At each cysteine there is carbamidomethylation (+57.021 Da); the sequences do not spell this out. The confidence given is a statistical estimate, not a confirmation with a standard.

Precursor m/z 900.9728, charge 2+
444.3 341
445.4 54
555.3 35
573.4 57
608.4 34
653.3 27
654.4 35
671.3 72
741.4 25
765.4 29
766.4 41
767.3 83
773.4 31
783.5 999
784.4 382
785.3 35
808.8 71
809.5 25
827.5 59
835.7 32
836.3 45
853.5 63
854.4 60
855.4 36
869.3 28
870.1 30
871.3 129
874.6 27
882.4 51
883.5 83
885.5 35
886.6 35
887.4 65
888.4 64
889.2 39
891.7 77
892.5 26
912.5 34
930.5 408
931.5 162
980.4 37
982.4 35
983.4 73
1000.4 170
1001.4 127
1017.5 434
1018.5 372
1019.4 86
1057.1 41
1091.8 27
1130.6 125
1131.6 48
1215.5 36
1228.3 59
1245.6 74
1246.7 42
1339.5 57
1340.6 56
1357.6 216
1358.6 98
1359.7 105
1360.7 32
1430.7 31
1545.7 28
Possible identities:
#1 ALADANDLSFPLEPLSK	99%
Molecular formula: C81H129N19O27
Monoisotopic mass: 1799.9305 Da
Precursor error: +0.3 ppm
Intensity explained: 63%
Peak annotations:
ion	m/z
y4	444.3
y4 isotope	445.4
y5-H2O	555.3
y5	573.4
b7-H2O	653.3
b7-NH3	654.4
b7	671.3
y7-H2O	765.4
b8-NH3	767.3
y14++	773.4
y7	783.5
b9-H2O	853.5
b9	871.3
y8-H2O	912.5
y8	930.5
y8 isotope	931.5
b10-H2O	1000.4
y9	1017.5
y10	1130.6
y10 isotope	1131.6
y11	1245.6
y11 isotope	1246.7
b13-H2O	1339.5
b13	1357.6
b13 isotope	1358.6
y12	1359.7
y12 isotope	1360.7
y13	1430.7
y14	1545.7

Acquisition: Source species: Magallana gigas. Experimental condition: material: gill mitochondria; extract: phosphoprotein-enriched mitochondrial proteins. Enzyme used for proteolysis: trypsin. Expect fragment mass errors of up to 0.5 m/z.